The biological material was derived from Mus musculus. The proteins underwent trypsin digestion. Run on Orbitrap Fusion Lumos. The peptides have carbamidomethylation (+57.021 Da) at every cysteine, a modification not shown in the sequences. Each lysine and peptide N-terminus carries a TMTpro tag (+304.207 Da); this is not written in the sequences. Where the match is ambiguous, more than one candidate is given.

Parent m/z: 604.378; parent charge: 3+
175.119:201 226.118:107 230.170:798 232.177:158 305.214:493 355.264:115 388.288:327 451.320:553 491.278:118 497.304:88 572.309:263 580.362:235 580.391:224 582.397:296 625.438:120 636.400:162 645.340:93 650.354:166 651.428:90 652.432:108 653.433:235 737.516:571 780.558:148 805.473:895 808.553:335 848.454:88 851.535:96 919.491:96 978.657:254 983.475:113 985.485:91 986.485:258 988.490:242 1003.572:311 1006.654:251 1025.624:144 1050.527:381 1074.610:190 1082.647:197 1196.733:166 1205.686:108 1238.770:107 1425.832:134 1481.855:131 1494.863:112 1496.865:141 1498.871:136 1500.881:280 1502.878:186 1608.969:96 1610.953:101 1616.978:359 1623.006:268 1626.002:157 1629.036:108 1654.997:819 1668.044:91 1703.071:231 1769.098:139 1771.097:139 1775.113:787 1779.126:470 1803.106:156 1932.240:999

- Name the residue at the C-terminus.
  Lysine (K)

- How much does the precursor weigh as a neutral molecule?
  That works out to 1810.112 Da: (m/z − 1.00728) × 3.

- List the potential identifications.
  KAPTPQEK (0.99)

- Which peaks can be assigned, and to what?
  y_4: 805.473
b_1: 737.516
y_1: 451.320
tag ion: 305.214
b_2: 808.553
y_6: 1003.572
a_4: 978.657
b_4: 1006.654
y_2: 580.362
y_7: 1074.610
a_2: 780.558

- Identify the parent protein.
  General transcription factor IIF subunit 1 (Gtf2f1, Q3THK3), residues 328 to 335.